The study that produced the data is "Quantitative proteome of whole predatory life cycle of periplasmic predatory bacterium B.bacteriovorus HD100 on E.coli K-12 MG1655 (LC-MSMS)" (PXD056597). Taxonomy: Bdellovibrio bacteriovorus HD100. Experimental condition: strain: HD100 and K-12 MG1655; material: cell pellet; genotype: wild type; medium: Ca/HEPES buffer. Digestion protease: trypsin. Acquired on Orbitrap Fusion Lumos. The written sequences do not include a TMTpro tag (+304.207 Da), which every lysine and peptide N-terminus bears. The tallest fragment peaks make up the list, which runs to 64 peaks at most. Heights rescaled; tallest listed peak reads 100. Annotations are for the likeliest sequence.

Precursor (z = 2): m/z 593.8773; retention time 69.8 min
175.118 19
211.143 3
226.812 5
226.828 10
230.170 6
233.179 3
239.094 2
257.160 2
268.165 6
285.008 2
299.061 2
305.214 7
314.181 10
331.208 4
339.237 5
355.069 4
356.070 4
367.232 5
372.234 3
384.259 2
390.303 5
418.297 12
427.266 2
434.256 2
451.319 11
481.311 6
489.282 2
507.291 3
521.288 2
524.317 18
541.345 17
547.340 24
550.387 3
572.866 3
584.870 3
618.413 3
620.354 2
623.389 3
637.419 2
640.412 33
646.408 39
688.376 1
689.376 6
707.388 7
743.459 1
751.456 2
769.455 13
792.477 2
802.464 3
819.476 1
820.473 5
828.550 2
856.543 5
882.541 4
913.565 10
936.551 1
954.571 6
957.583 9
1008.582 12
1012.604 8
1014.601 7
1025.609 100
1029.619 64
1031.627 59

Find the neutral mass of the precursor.
Subtract 1.00728 from the m/z and multiply the result by 2: 1185.740 Da.

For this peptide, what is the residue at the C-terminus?
R, that is, arginine.

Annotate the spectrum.
175.118 (y1) | 331.208 (y3) | 541.345 (y5) | 640.412 (y6) | 769.455 (y7) | 418.297 (b1) | 547.340 (b2) | 646.408 (b3) | 743.459 (b4) | 856.543 (b5) | 913.565 (b6) | 257.160 (y2-NH3) | 314.181 (y3-NH3) | 427.266 (y4-NH3) | 524.317 (y5-NH3) | 623.389 (y6-NH3) | 390.303 (a1) | 618.413 (a3) | 828.550 (a5) | 584.870 (parent-H2O++) | 268.165 (int PLG) | 367.232 (int VPLG) | 305.214 (whole tag)

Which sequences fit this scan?
- IEVPLGVR (99%)